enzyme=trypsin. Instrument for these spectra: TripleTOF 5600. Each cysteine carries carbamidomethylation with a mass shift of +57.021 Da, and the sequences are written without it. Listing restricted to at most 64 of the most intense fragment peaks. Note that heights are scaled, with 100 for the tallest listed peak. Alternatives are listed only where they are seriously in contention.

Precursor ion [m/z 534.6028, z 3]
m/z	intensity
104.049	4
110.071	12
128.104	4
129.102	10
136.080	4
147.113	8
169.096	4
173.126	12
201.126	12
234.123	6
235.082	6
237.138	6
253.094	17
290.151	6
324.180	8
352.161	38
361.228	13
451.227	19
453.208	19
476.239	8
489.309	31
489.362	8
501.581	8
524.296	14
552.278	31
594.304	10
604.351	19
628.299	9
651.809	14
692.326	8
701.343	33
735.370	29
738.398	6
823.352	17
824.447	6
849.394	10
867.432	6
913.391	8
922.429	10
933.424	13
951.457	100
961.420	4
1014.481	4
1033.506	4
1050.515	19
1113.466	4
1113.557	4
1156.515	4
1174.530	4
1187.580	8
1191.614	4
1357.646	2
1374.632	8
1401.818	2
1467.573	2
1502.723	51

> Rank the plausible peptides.
VTVDHVSEMDSVRK - 0.99

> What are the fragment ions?
147.113 -> y1, 489.309 -> y4, 604.351 -> y5, 735.370 -> y6, 951.457 -> y8, 476.239 -> y8^2, 1050.515 -> y9, 1187.580 -> y10, 594.304 -> y10^2, 651.809 -> y11^2, 701.343 -> y12^2, 1502.723 -> y13, 501.581 -> y13^3, 201.126 -> b2, 552.278 -> b5, 867.432 -> b8, 1113.466 -> b10, 129.102 -> y1-H2O, 1033.506 -> y9-NH3, 692.326 -> y12-H2O^2, 849.394 -> b8-H2O, 173.126 -> a2, 253.094 -> internal DH, 352.161 -> internal VDH, 451.227 -> internal VDHV, 453.208 -> internal TVDH, 110.071 -> H immonium